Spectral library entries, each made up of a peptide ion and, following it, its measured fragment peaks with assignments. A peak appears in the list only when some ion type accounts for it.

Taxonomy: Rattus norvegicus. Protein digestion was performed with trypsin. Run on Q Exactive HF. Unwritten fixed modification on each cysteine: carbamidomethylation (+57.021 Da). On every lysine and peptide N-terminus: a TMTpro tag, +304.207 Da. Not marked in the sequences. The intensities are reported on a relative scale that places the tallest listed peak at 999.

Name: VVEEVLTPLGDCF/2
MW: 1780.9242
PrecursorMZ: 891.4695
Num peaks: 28
120.081 301 Imm-F
171.113 52 int. LG
183.149 225 int. PL-CO
199.108 56 int. TP
211.144 125 int. PL
268.166 93 int. PLG
276.065 64 int. DC
305.215 138 whole tag
308.106 44 y2-H2O
326.117 288 y2
333.086 140 int. GDC
376.288 92 a1
383.193 285 int. PLGD
404.283 334 b1
503.352 233 b2
543.224 83 int. PLGDC
611.249 62 y5
632.394 225 b3
690.292 55 y6-H2O
708.302 581 y6
733.442 108 a4
761.438 999 b4
809.350 76 y7
832.512 100 a5
860.505 846 b5
973.590 559 b6
1056.625 216 b7-H2O
1074.638 294 b7
Probability: 99%